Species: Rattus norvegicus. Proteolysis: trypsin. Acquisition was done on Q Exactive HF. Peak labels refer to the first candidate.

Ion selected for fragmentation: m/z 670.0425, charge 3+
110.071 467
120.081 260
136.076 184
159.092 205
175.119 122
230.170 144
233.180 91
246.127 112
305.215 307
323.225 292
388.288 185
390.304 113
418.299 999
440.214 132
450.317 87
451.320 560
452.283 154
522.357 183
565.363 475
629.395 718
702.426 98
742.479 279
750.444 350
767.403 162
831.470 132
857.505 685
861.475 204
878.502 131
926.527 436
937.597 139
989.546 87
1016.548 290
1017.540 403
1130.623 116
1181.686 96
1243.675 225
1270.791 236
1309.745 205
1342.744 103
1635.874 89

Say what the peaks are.
418.299  b1
629.395  b3
857.505  b5
451.320  y1
565.363  y2
1017.540  b6
750.444  y4
305.215  cleaved tag
742.479  b4
861.475  y5-17
440.214  internal PNLD
878.502  y5
1130.623  b7
390.304  a1
989.546  a6

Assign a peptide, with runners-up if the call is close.
(tmtpro)-LPNLDC(cam)IQNANK(tmtpro) 99%

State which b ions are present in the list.
b1, b3, b4, b5, b6 and b7.

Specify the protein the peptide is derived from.
E3 ubiquitin-protein ligase UBR5 (Ubr5, Q62671), residues 2299 to 2310; it is shared, with other genes numbering 1.

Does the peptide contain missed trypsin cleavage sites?
None present.